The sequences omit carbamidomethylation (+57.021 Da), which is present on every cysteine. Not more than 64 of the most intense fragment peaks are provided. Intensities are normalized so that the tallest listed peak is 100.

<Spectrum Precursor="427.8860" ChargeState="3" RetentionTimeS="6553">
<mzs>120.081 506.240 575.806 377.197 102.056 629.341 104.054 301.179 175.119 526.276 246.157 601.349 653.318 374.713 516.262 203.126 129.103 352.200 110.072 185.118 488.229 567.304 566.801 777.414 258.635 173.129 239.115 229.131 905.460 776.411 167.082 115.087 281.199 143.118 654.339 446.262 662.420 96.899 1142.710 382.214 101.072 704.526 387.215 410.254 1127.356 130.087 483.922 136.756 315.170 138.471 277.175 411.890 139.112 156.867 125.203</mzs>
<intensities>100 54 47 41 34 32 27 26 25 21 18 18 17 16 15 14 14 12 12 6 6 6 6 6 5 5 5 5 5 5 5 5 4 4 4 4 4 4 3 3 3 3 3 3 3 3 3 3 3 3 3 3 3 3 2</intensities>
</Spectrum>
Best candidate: MVRELFEMAR [confident]
Modified residues: none
Molecular formula: C55H92N16O15S2
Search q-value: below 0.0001
Protein match: 26S proteasome regulatory subunit 7 (Psmc2, P46471)
Protein positions: 256-265
Protein's organism: Mus musculus
Neutral mass: 1280.636 Da
Residues the ladder does not order: none
Ion assignments: immonium E = 102.056, immonium M = 104.054, immonium F = 120.081, y1+ = 175.119, y2-NH3+ = 229.131, y2+ = 246.157, b4++ = 258.635, b5++ = 315.170, y3+ = 377.197, b3+ = 387.215, y4-H2O+ = 488.229, y4+ = 506.240, b4+ = 516.262, y8++ = 526.276, y9-H2O++ = 566.801, y9-H2O++ 13C = 567.304, y9++ = 575.806, a5+ = 601.349, b5+ = 629.341, y5+ = 653.318, b6+ = 776.411, b7+ = 905.460

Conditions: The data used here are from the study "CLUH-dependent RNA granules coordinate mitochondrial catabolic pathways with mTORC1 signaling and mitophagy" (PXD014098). Sample species: Mus musculus. Sample details: material: primary hepatocytes; genotype: liver-specific Cluh knockout. Digestion of the proteins employed trypsin. The mass spectrometer used was Q Exactive, with HCD as the fragmentation method.